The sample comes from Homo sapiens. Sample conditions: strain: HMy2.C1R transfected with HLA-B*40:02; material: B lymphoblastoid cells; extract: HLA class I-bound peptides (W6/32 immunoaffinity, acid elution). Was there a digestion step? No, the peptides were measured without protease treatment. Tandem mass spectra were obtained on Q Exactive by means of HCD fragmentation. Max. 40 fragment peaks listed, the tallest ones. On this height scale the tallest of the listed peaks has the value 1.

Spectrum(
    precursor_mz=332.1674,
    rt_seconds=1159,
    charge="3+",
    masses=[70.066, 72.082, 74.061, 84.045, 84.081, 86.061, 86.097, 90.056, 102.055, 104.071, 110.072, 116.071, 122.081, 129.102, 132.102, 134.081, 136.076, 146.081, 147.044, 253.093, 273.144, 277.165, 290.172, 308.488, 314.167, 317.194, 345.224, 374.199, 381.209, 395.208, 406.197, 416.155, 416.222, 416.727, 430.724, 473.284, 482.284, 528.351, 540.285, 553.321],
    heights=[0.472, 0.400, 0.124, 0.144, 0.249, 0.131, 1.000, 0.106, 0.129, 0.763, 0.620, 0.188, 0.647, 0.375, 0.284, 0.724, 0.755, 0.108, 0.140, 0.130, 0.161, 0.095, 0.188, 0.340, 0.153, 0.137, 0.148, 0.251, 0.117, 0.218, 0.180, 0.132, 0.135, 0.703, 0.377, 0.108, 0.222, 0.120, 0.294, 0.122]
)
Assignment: HDYPHRVA
Match probability: 99%
Close rivals: none close
Elemental formula: C44H63N15O12
Calculated mass: 993.4781 Da
Precursor error: +2.3 ppm
Cleavages seen: 5 of 7
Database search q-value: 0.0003
Observed mass: 993.480 Da
Stretches of unproven order: H1-D2, R6-V7
Peak labels: 70.066 [Imm-P], 72.082 [Imm-V], 90.056 [y(1)], 110.072 [Imm-H], 136.076 [Imm-Y], 253.093 [b(2)], 290.172 [y(5)²⁺], 345.224 [y(3)], 416.155 [b(3)], 482.284 [y(4)]